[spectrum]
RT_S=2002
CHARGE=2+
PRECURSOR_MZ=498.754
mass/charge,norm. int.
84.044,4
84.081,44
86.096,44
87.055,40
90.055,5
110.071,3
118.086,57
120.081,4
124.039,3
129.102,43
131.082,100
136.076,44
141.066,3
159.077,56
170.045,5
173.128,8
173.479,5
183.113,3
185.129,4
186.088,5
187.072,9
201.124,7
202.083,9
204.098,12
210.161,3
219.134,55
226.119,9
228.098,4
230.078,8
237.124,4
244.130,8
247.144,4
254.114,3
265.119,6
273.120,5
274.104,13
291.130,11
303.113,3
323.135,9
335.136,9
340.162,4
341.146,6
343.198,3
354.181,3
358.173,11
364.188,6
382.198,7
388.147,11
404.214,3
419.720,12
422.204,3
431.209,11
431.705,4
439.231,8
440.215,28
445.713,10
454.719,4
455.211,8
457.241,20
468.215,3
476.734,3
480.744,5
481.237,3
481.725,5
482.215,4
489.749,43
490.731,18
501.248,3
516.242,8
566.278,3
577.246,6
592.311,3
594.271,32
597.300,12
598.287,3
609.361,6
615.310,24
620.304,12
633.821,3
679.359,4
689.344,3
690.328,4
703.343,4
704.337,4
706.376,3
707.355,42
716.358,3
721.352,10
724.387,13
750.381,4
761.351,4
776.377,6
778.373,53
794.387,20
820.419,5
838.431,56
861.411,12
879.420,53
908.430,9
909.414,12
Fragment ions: imm K-NH3 84.081; imm N 87.055; y1 118.086; a2 131.082; imm Y 136.076; b2-H2O 141.066; b2 159.077; internal AN 186.088; y2-H2O 201.124; internal ND-CO 202.083; y2 219.134; internal ND 230.078; internal YT-CO 237.124; internal DK 244.130; internal YT 265.119; b3 273.120; internal DKV 343.198; y6-NH3++ 354.181; internal NDK 358.173; y3-H2O 364.188; y3 382.198; b4 388.147; y7++ 419.720; b8-H2O++ 431.209; b8-NH3++ 431.705; b8++ 440.215; internal NDKV 457.241; precursor-H2O++ 489.749; b5 516.242; b6-H2O 597.300; b6-NH3 598.287; y5 609.361; b6 615.310; y6-H2O 706.376; y6-NH3 707.355; y6 724.387; a7 750.381; b7-NH3 761.351; b7 778.373; y7-H2O 820.419; y7 838.431; b8-H2O 861.411; b8 879.420
Top candidate: SANDKVYTV
How sure: 99%
Modifications: none; Monoisotopic mass: 995.4924 Da; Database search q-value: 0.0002; Species: Homo sapiens
Probably mixed in: KMNGYISNA/2 at m/z 499.24, with y1 90.055; y2 204.098; y3 291.130; y4 404.214; b5 594.271; b7 794.387; b8 908.430

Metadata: Derived from Homo sapiens. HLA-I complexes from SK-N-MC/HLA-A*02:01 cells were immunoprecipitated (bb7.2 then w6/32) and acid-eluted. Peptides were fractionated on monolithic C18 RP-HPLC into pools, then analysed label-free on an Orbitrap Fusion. Experimental condition: run type: fraction series; strain: SK-N-MC expressing HLA-A*02:01; material: cells; health: Ewing sarcoma; treatment: interferon gamma; dose: 100 IU/mL; time: 24 h; extract: HLA class I peptides (bb7.2 immunoprecipitation); fraction: 2. Was there a digestion step? No, the peptides were measured without protease treatment. The instrument was Orbitrap Fusion, and the fragmentation method was HCD.